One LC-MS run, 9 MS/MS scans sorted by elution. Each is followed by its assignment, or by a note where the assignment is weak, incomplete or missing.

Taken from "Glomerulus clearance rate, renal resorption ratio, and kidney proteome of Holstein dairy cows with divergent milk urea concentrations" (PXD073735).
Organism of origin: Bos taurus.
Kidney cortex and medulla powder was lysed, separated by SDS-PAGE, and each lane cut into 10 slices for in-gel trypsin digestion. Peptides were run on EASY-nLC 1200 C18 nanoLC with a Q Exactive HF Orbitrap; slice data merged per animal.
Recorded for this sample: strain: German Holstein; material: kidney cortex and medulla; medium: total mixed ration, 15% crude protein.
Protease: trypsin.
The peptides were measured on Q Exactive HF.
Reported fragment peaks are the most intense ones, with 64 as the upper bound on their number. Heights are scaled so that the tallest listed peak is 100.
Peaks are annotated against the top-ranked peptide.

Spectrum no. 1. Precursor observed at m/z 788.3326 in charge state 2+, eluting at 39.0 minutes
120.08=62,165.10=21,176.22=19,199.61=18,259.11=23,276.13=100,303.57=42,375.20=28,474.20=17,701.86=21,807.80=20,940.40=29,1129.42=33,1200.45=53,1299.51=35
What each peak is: 1129.42 is y9, 1200.45 is y10, 1299.51 is y11, 276.13 is b2, 375.20 is b3, 940.40 is b8, 259.11 is b2-NH3, 120.08 is immonium F
Suggested sequence: FQVAYEDSDC[+71.0371]GNR selected as M+1
Conf.: 90%
Chemical formula: C65H95N19O25S; Share of listed intensity explained: 70%; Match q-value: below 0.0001; Taxon: Bos taurus; Order not shown by the fragments: F1-Q2, Y5-S8, D9-R13

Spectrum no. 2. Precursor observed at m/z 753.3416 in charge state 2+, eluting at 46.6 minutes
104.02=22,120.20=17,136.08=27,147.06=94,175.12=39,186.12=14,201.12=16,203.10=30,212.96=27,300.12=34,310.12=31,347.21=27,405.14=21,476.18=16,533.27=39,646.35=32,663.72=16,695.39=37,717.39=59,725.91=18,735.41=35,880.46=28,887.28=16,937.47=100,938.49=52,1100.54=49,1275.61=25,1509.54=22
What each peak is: 175.12 is y1, 347.21 is y3, 533.27 is y5, 646.35 is y6, 717.39 is y7, 880.46 is y8, 937.47 is y9, 1100.54 is y10, 405.14 is b3, 203.10 is a2, 136.08 is immonium Y
Suggested sequence: TEC[+71.0371]YGYALADATR selected as M+1
Conf.: 99%
Chemical formula: C64H97N17O23S; Share of listed intensity explained: 48%; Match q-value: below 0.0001; Taxon: Bos taurus; Order not shown by the fragments: T1-C3, A9-D10, A11-T12

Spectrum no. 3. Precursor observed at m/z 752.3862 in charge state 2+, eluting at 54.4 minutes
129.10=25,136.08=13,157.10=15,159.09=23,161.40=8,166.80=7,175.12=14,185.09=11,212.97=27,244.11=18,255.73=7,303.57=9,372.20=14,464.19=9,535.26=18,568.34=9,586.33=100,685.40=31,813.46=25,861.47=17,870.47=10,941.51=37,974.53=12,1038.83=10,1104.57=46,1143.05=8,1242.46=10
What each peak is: 175.12 is y1, 586.33 is y6, 685.40 is y7, 813.46 is y8, 941.51 is y9, 1104.57 is y10, 157.10 is b2, 129.10 is a2, 244.11 is internal-GW, 136.08 is immonium Y, 159.09 is immonium W
Suggested sequence: GVGWYQQVPGSGLR
Conf.: 99%
Chemical formula: C68H102N20O19; Share of listed intensity explained: 65%; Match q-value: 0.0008; Peptide ends: one end was not made by the enzyme; Order not shown by the fragments: G1-V2, G3-W4, P9-L13

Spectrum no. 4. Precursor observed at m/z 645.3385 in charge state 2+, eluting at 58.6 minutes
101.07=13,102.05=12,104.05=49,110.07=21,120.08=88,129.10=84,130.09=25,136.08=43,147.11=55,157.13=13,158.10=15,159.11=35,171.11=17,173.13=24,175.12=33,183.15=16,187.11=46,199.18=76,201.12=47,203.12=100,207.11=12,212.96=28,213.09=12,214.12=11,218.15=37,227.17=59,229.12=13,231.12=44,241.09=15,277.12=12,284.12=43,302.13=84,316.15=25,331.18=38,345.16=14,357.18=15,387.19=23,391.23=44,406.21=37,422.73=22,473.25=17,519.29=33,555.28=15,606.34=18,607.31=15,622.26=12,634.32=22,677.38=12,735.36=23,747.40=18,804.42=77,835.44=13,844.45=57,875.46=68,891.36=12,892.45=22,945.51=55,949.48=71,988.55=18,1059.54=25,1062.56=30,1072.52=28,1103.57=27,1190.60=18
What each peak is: 147.11 is y1, 406.21 is y3, 519.29 is y4, 634.32 is y5, 747.40 is y6, 804.42 is y7, 875.46 is y8, 988.55 is y9, 1103.57 is y10, 1190.60 is y11, 187.11 is b2, 302.13 is b3, 129.10 is y1-H2O, 130.09 is y1-NH3, 331.18 is y2-H2O, 284.12 is b3-H2O, 159.11 is a2, 316.15 is internal-SDL, 357.18 is internal-DLAG, 387.19 is internal-SDLA
Suggested sequence: VSDLAGLDIGW[+15.9949]K
Conf.: 75%

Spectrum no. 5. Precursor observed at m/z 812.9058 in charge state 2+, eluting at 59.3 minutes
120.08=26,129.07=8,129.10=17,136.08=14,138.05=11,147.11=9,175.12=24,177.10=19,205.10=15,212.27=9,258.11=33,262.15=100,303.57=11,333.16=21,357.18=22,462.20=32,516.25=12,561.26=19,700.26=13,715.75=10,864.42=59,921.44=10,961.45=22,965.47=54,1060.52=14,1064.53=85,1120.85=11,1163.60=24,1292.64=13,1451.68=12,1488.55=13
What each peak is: 175.12 is y1, 262.15 is y2, 864.42 is y7, 965.47 is y8, 1064.53 is y9, 1163.60 is y10, 1292.64 is y11, 205.10 is b2, 333.16 is b3, 462.20 is b4, 561.26 is b5, 177.10 is a2, 258.11 is internal-QE, 357.18 is internal-QEV, 120.08 is immonium F, 136.08 is immonium Y
Suggested sequence: GFQEVVTPNIYN[+0.9840]SR
Conf.: 95%
Other candidates: GFQEVVTPN[+0.9840]IYNSR (confidence 5%)
Chemical formula: C72H109N19O24; Share of listed intensity explained: 75%; Taxon: Bos taurus; Order not shown by the fragments: G1-F2, P8-N12

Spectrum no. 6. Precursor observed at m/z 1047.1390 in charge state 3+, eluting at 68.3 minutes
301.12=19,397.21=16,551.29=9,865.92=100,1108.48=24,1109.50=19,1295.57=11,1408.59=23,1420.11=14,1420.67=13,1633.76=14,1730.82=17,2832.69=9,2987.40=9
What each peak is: 1295.57 is b11, 1633.76 is b14, 1730.82 is b15, 865.92 is b15^2+
Suggested sequence: DDPFTHDWPALPQLPGLHYSMN[+0.9840]EQC[+71.0371]R
Conf.: 25%
Other candidates: DDPFTHDWPALPQLPGLHYSMNEQC[+71.0371]R selected as M+1 (confidence 15%); DDPFTHDWPALPQLPGLHYSMNEQ[+0.9840]C[+71.0371]R (confidence 5%)

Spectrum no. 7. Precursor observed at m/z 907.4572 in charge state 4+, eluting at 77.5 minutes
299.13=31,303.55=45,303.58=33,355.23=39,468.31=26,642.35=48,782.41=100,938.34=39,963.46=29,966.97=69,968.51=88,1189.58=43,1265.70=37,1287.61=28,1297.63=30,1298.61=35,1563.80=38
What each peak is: 642.35 is y5, 968.51 is y8, 1265.70 is y11, 1563.80 is y15, 782.41 is y15^2+, 355.23 is b3, 468.31 is b4, 1297.63 is b13, 299.13 is internal-PGGS
Suggested sequence: QLLLPSEEDSGAGPPLEGDGVPGGSPLSPTQPQEIR selected as M+2
Conf.: 60%

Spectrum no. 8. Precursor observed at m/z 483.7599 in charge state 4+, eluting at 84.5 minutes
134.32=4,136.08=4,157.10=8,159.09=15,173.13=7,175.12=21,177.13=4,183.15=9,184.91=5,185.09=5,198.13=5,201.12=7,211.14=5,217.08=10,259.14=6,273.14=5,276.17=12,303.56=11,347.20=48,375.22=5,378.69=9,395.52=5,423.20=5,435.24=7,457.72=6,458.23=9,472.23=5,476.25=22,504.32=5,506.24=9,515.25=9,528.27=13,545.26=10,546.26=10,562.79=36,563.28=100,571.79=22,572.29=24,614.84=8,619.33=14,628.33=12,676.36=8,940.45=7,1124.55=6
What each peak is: 175.12 is y1, 276.17 is y2, 347.20 is y3, 476.25 is y4, 563.28 is y5, 676.36 is y6, 211.14 is b2, 619.33 is b6, 378.69 is b7^2+, 435.24 is b8^2+, 528.27 is b9^2+, 571.79 is b10^2+, 628.33 is b11^2+, 259.14 is y2-NH3, 458.23 is y4-H2O, 545.26 is y5-H2O, 546.26 is y5-NH3, 273.14 is y5-H2O^2+, 1124.55 is b10-H2O, 562.79 is b10-H2O^2+, 183.15 is a2, 157.10 is internal-PS-CO, 173.13 is internal-SL-CO, 185.09 is internal-PS, 201.12 is internal-SL, 217.08 is internal-SE, 572.29 is internal-PSHHL, 159.09 is immonium W
Suggested sequence: LPSPSHHLWSLLSEATR selected as M+1
Conf.: 99%
Chemical formula: C87H135N25O25; Share of listed intensity explained: 82%; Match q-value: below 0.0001; Order not shown by the fragments: L1-P2, S3-H6

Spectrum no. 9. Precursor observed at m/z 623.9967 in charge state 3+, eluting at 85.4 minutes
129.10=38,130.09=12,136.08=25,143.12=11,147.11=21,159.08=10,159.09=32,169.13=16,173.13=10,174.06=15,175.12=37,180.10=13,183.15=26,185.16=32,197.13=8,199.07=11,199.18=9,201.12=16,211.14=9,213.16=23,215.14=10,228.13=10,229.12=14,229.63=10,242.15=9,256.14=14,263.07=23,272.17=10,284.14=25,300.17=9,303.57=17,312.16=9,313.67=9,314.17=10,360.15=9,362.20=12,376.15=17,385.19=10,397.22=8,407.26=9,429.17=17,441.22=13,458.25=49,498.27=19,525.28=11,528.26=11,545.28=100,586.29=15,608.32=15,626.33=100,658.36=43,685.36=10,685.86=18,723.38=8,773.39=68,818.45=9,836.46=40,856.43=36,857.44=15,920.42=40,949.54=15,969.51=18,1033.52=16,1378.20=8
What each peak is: 175.12 is y1, 458.25 is y3, 229.63 is y3^2+, 545.28 is y4, 658.36 is y5, 773.39 is y6, 920.42 is y7, 1033.52 is y8, 385.19 is b3, 498.27 is b4, 626.33 is b5, 723.38 is b6, 836.46 is b7, 949.54 is b8, 441.22 is y3-NH3, 528.26 is y4-NH3, 856.43 is y7-CH4SO, 969.51 is y8-CH4SO, 608.32 is b5-H2O, 818.45 is b7-H2O, 173.13 is internal-LS-CO, 183.15 is internal-PL-CO, 201.12 is internal-LS, 211.14 is internal-PL, 229.12 is internal-DL, 242.15 is internal-LQ, 256.14 is internal-PW-CO, 263.07 is internal-M[+15.9949]D, 284.14 is internal-PW, 300.17 is internal-WL, 376.15 is internal-LM[+15.9949]D, 397.22 is internal-PWL, 525.28 is internal-PWLQ, 586.29 is internal-PLLM[+15.9949]D, 159.09 is immonium W
Suggested sequence: TPWLQPLLM[+15.9949]DLSPWR selected as M+1
Conf.: 99%
Chemical formula: C88H133N21O22S; Share of listed intensity explained: 68%; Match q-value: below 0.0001; Taxon: Bos taurus; Order not shown by the fragments: T1-W3, P13-W14